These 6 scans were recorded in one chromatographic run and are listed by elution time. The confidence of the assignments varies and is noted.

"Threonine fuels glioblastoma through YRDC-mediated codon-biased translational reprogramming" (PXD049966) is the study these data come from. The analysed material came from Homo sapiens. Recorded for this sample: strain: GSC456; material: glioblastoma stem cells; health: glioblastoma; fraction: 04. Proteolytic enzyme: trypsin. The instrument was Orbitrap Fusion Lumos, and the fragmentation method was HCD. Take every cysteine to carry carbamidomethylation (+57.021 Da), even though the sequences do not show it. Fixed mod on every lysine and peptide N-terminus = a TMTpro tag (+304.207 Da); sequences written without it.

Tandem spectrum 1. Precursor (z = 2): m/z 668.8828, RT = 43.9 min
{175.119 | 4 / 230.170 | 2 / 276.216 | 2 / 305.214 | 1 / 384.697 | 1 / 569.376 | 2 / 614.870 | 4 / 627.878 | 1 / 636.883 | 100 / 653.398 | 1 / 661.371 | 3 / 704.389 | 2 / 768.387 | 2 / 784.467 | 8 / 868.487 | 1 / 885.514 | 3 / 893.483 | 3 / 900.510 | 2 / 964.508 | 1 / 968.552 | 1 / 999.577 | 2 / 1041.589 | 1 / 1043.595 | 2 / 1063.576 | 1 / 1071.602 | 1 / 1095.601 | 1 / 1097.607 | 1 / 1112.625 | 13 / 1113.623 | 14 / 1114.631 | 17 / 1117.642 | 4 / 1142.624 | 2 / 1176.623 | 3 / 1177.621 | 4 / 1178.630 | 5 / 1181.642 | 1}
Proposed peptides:
  M(ox)TNTPVVVR: 90%
Modifications: oxidation on M1
Precursor error: +0.4 ppm
Protein: Pyrroline-5-carboxylate reductase 1, mitochondrial (PYCR1, P32322)
Peptide ends: one end was not made by the enzyme
Fragment ions:
- 636.88: parent-CH4SO 2+
- 784.47: y7
- 175.12: y1
- 885.51: y8
- 569.38: y5
- 900.51: b6-CH4SO
- 704.39: b4-CH4SO
- 768.39: b4
- 999.58: b7-CH4SO
- 868.49: y8-NH3
- 653.40: y6-NH3
- 964.51: b6
- 1063.58: b7
- 305.21: whole tag

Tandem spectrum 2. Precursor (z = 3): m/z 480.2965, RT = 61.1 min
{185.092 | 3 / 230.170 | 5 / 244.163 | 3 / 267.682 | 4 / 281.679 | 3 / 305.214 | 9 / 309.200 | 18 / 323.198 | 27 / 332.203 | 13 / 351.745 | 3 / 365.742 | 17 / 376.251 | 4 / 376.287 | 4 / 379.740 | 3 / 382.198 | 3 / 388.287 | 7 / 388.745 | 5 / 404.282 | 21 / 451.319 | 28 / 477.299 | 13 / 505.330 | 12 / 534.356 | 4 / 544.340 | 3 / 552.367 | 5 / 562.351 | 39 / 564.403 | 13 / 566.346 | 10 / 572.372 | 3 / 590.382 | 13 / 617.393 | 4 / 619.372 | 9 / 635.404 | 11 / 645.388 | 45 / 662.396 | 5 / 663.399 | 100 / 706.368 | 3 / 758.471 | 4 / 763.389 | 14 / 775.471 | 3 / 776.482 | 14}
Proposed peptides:
  VTGT(-h2o)LETK: 45%
  VTGTLE(-h2o)TK: 20%
  VTGTLET(-h2o)K: 15%
Localization is not certain.
Fragment ions for the leading candidate:
- 663.40: y3-H2O
- 645.39: b4
- 562.35: b3
- 451.32: y1
- 404.28: b1
- 776.48: y4-H2O
- 332.20: y3-H2O 2+
- 505.33: b2
- 305.21: whole tag
- 552.37: y2
- 388.75: y4-H2O 2+
- 267.68: y2-H2O 2+
- 534.36: a3
- 376.29: a1
- 758.47: b5
- 617.39: a4
- 544.34: b3-H2O

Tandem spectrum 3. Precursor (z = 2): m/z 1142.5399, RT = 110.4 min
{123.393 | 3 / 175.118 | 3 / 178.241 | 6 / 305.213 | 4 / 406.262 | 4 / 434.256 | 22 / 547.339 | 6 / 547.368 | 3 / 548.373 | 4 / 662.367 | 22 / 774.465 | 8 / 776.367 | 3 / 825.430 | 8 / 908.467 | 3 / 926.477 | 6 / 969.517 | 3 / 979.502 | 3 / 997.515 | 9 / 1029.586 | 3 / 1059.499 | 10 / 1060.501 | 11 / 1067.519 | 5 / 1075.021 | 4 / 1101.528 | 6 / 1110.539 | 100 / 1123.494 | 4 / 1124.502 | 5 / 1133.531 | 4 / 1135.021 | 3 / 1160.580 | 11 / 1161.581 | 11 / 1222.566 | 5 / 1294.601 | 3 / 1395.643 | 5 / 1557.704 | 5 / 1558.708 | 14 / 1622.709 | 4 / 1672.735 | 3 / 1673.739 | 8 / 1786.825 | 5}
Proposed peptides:
  EIDYTAYPWFAGNM(ox)ER isolated at M+1: 75%
  EIDYTAYPW(ox)FAGNMER isolated at M+1: 20%
Localization is not certain.
Protein: Guanine nucleotide exchange factor VAV2 (VAV2, P52735)
Fragment ions for the leading candidate:
- 434.26: b1
- 662.37: b3
- 1558.71: y13-CH4SO isotope
- 1060.50: y9-CH4SO isotope
- 1161.58: b7 isotope
- 1160.58: b7
- 1059.50: y9-CH4SO
- 997.52: b6
- 825.43: b4
- 1673.74: y14-CH4SO isotope
- 547.34: b2
- 926.48: b5
- 1222.57: y10-CH4SO
- 1124.50: y9 isotope
- 1557.70: y13-CH4SO
- 305.21: whole tag
- 1133.53: parent-NH3 2+
- 406.26: a1
- 1123.49: y9
- 969.52: a6
- 908.47: b5-H2O
- 175.12: y1
- 979.50: b6-H2O
- 1672.74: y14-CH4SO
- 776.37: y7-CH4SO

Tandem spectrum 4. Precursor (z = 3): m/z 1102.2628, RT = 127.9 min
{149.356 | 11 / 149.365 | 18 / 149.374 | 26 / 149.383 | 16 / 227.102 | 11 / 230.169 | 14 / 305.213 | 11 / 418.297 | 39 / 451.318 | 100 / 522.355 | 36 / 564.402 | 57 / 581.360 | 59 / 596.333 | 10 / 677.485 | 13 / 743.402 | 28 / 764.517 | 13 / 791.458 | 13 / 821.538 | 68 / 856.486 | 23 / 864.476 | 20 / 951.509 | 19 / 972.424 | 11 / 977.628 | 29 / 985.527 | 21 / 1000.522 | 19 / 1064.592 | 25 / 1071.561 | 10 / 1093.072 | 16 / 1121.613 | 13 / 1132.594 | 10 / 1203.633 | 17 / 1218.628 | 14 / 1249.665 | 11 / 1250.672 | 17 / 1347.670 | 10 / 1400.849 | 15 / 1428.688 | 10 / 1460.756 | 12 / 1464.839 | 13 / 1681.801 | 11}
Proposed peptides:
  LYPGESIGQTSDISSPELM(ox)GVGSLLK isolated at M+2: 98%
Modifications: oxidation on M19
Protein: E3 ubiquitin-protein ligase HERC2 (HERC2, O95714)
Fragment ions:
- 451.32: y1
- 821.54: y5
- 581.36: b2
- 564.40: y2
- 418.30: b1
- 977.63: y7
- 1064.59: b7
- 864.48: b5
- 951.51: b6
- 1250.67: b9 isotope
- 1121.61: b8
- 764.52: y4
- 677.49: y3
- 1249.67: b9
- 305.21: whole tag
- 227.10: int. PE

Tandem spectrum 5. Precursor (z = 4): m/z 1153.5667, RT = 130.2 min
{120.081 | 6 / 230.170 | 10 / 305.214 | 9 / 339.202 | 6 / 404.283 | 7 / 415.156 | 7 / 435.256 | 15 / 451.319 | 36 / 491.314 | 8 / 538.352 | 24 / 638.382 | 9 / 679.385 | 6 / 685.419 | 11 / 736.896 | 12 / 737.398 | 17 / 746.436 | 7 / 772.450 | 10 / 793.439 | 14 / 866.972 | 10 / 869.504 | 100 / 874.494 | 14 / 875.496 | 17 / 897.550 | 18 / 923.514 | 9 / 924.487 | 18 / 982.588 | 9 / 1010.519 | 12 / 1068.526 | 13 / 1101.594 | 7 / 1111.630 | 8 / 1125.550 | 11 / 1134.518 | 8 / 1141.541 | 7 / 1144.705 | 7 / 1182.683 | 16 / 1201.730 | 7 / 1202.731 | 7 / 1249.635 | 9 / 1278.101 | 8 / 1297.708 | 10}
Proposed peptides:
  VEKDYNDLFDGDDM(ox)SNAGDFLNDNAVEIPSFSK isolated at M+1: 85%
Modifications: oxidation on M14
Protein: WD repeat and HMG-box DNA-binding protein 1 (WDHD1, O75717)
Fragment ions:
- 869.50: y5
- 451.32: y1
- 538.35: y2
- 924.49: b10 2+
- 737.40: b7 2+ isotope
- 435.26: y5 2+
- 793.44: b8 2+
- 1010.52: b12 2+
- 736.90: b7 2+
- 685.42: y3
- 772.45: y4
- 866.97: b9 2+
- 305.21: whole tag
- 982.59: y6
- 1111.63: y7
- 404.28: b1
- 1141.54: b14 2+
- 415.16: int. NDNA
- 120.08: imm F
- 679.39: b6 2+

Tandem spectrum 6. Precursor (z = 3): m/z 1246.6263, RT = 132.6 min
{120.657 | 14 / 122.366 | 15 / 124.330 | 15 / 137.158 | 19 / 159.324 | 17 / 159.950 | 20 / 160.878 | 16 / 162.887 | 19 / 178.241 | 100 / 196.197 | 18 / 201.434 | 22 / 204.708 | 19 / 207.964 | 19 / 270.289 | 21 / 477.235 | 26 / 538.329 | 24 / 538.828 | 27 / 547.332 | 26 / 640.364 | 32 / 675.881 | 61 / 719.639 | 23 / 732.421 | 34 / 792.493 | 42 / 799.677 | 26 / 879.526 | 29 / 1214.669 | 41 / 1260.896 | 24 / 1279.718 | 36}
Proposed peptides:
  LFQVSTLDAALSGTLSGVEGFTSQEDQEM(ox)LSR isolated at M+1: 60%
Fragment ions:
- 792.49: b4
- 1279.72: b9
- 879.53: b5